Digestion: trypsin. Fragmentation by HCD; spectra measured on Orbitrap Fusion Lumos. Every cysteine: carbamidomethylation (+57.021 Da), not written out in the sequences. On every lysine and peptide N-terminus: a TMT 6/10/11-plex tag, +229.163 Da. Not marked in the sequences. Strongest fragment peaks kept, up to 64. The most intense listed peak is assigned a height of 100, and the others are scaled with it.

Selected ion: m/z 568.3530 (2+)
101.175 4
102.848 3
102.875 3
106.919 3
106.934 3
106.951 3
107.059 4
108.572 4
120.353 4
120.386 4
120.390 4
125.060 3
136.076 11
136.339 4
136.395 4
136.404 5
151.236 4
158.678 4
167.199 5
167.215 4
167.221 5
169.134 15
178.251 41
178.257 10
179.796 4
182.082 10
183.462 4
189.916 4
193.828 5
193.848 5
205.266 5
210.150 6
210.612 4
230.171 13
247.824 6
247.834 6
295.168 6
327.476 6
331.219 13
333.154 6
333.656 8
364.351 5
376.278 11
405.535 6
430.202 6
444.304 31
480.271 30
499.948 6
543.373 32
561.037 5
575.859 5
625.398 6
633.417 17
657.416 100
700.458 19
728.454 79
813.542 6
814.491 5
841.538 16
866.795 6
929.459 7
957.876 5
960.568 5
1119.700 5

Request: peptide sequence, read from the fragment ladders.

A neutral mass of 1134.691 Da follows from the precursor at m/z 568.3530 with charge 2+.

With a proton (1.007) as the starting point, the b ladder from the N-terminus reads:
b1 331.219: +330.212 = T with the terminal +229.16
b2 444.304: +113.085 = L/I
b3 543.373: +99.069 = V
b4 657.416: +114.043 = N
b5 728.454: +71.038 = A
b6 841.538: +113.084 = L/I
Spacing between the final b ion and MH+ minus water: 276.15 = possibly L/I + Y (order not shown)

Together the steps give TLVNAL<276.15>, with each open stretch written as its mass. Leu and Ile weigh the same, so both are written L.

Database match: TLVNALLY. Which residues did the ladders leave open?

- LY: calculated 276.147, observed 276.15
The peptide's calculated mass is 1134.685 Da.

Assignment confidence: high, 99%
Peak identities:
182.082	y1
295.168	y2
331.219	b1
444.304	b2
543.373	b3
657.416	b4
728.454	b5
841.538	b6
700.458	a5
813.542	a6
136.076	immonium Y
230.171	tag ion